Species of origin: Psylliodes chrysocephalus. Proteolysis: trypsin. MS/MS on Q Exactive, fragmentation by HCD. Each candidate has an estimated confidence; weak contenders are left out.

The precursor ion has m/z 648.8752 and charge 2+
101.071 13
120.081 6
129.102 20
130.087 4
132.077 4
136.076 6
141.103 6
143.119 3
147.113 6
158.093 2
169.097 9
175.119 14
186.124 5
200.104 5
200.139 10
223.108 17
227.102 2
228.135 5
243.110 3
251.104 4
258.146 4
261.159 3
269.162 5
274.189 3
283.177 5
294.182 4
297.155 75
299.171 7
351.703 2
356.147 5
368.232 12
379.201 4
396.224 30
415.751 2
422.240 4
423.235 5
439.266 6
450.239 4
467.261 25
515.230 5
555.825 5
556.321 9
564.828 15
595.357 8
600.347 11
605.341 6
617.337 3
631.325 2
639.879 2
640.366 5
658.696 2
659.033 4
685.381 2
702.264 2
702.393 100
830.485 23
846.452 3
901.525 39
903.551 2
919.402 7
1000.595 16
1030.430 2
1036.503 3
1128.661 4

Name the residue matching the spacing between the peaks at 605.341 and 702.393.
The two peaks differ by 97.052; this matches proline (P), residue mass 97.053.

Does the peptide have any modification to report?
None.

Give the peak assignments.
imm Q = 101.071, imm F = 120.081, a2 = 141.103, y1-17 = 158.093, b2 = 169.097, y1 = 175.119, internal AQ = 200.104, internal AK = 200.139, internal QV = 228.135, a3 = 269.162, y2 = 274.189, b3 = 297.155, internal AQV = 299.171, y6^2+ = 351.703, a4 = 368.232, b4-17 = 379.201, b4 = 396.224, y7^2+ = 415.751, a5 = 439.266, b5-17 = 450.239, b5 = 467.261, y10-18^2+ = 555.825, y10-17^2+ = 556.321, y10^2+ = 564.828, b6 = 595.357, y11^2+ = 600.347, y5 = 605.341, p-17^2+ = 640.366, y6 = 702.393, y7 = 830.485, y8 = 901.525, y9 = 1000.595, y10 = 1128.661

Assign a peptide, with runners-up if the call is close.
1) PAQVAKPPSFVR (99%)